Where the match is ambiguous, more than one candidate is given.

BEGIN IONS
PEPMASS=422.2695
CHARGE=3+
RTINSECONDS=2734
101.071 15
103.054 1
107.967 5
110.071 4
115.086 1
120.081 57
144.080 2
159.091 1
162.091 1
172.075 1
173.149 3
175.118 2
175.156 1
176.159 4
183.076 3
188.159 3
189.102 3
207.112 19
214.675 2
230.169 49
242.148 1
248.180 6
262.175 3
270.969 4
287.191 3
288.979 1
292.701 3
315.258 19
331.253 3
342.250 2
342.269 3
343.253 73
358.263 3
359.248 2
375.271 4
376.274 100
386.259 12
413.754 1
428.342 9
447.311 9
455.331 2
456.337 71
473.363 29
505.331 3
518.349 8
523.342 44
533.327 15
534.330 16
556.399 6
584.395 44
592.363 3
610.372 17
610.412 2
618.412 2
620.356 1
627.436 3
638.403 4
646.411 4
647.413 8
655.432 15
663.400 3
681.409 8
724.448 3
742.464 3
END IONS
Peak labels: imm. Q (101.071), imm. F (120.081), whole tag (230.169), int. LQ (242.148), y2++ (262.175), a1 (315.258), b1 (343.253), y1-H2O (358.263), y1-NH3 (359.248), y1 (376.274), a2 (428.342), b2 (456.337), y2-H2O (505.331), y2 (523.342), a3 (556.399), b3 (584.395), y3-H2O (592.363), y3 (610.372), a4 (627.436), b4-NH3 (638.403), b4 (655.432), y4-H2O (663.400), y4 (681.409), b5-H2O (724.448), b5 (742.464)
Putative peptide: [TMT6plex]-LLQASFK[TMT6plex] 99%
PTMs: a TMT 6/10/11-plex tag on the N-terminus and a TMT 6/10/11-plex tag on K7
Precursor mass error: -7.1 ppm
Matched intensity: 74%
Backbone bonds with an ion: 6 of 6
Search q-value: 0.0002
Measured neutral mass: 1263.787 Da
Order not fixed by the main ion series: none

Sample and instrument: This one is from Mus musculus. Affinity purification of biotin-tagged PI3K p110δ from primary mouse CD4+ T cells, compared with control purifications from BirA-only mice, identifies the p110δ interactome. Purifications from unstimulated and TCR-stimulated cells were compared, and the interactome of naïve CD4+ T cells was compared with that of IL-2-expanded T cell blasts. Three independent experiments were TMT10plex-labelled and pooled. Recorded for this sample: material: CD4+ T cell blasts; extract: streptavidin affinity purification; mixed: p110δ-AviTag vs control pull-down, unstimulated vs TCR-stimulated. Digested with trypsin. Run on Q Exactive Plus, fragmented with HCD.